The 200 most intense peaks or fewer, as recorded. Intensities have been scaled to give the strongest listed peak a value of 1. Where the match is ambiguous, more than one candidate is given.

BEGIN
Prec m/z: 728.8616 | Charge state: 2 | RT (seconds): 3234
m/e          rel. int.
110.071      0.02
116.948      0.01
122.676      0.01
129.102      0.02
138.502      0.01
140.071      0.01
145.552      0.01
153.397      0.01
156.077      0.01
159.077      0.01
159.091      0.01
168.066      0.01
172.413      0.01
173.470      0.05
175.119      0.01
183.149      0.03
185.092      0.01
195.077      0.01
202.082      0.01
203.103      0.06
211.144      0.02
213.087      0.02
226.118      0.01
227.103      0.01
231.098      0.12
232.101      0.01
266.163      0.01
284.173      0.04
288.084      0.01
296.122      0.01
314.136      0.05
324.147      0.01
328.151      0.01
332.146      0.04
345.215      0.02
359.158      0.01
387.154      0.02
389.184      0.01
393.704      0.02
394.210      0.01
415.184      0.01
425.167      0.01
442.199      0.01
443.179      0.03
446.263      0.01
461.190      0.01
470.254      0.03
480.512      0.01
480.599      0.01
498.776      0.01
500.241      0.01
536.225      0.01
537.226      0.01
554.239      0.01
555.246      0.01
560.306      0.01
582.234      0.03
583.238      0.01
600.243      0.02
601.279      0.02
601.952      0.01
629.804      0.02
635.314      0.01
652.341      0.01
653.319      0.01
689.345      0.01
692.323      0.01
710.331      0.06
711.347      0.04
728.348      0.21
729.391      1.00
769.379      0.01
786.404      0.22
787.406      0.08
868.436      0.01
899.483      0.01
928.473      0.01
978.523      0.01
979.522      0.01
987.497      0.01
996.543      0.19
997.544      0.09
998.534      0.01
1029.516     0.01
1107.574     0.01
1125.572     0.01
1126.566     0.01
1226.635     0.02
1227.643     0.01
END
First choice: TETEPIPENTPTK, 0.99
PTMs: none | Molecular formula: C62H101N15O25 | Theoretical neutral mass: 1455.7093 Da | Matched intensity: 38% | Bond coverage: 9 of 12 | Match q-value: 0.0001 | Residues the ladder does not order: T1-E2, P11-K13
Explained peaks: y3 (345.215); y4 (446.263); y5 (560.306); y6 (689.345); y7 (786.404); y7(2+) (393.704); y8 (899.483); y9 (996.543); y9(2+) (498.776); y10 (1125.572); y11 (1226.635); b2 (231.098); b3 (332.146); b4 (461.190); y1-H2O (129.102); y7-NH3 (769.379); y9-H2O (978.523); y10-H2O (1107.574); b2-H2O (213.087); b3-H2O (314.136); b4-H2O (443.179); b6-H2O (653.319); a2 (203.103); int. PI-CO (183.149); int. PI (211.144); int. EP (227.103); int. TEP (328.151); b2+i (232.101); y7+i (787.406); y9-H2O+i (979.522); y9+i (997.544); y10+i (1126.566); y11+i (1227.643)

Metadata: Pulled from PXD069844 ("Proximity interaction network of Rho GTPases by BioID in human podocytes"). The sample analysed here came from Homo sapiens. The sample: material: immortalized podocytes, streptavidin pulldown; treatment: BioID bait Rac1; genotype: nucleotide-free mutant. Peptides were produced with trypsin as the protease. Acquired on Orbitrap Fusion.